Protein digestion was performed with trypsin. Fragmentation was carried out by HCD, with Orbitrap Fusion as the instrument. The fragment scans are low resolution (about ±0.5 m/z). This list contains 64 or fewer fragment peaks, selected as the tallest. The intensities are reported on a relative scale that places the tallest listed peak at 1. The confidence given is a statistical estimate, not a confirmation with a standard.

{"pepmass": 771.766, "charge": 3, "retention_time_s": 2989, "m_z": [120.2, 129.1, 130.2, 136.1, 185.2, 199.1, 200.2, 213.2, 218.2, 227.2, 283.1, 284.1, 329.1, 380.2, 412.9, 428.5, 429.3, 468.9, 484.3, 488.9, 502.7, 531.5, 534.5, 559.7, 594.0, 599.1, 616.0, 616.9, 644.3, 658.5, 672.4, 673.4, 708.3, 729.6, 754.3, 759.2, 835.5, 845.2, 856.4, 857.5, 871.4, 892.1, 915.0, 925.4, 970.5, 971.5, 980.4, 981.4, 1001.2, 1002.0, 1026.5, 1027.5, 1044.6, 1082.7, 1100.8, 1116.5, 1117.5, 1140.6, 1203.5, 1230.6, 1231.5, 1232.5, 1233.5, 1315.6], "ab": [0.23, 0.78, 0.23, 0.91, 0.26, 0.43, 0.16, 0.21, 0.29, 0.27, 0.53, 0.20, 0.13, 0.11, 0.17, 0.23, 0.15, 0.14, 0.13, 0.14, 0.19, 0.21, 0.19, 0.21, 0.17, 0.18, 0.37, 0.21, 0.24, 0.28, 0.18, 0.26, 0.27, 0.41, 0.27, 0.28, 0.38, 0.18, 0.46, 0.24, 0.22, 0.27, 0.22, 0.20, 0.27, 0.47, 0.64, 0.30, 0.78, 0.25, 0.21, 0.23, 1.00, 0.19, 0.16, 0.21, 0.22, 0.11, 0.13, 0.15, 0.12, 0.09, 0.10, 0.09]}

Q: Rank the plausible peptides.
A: ILKEQERVAYINPDLALEAK (prob. 99%)

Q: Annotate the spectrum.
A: 1044.6 = y18++, 136.1 = Imm-Y, 129.1 = y1-H2O, 980.4 = y17++, 856.4 = y8, 199.1 = a2, 729.6 = b12++, 835.5 = b14++, 616.0 = b10++, 218.2 = y2, 892.1 = b15++, 970.5 = y9, 227.2 = b2, 644.3 = y6, 857.5 = y8 isotope, 534.5 = b9++, 672.4 = b11++, 1100.8 = y19++, 1230.6 = b10, 484.3 = b4, 329.1 = y3-H2O, 1231.5 = b10 isotope, 380.2 = y7++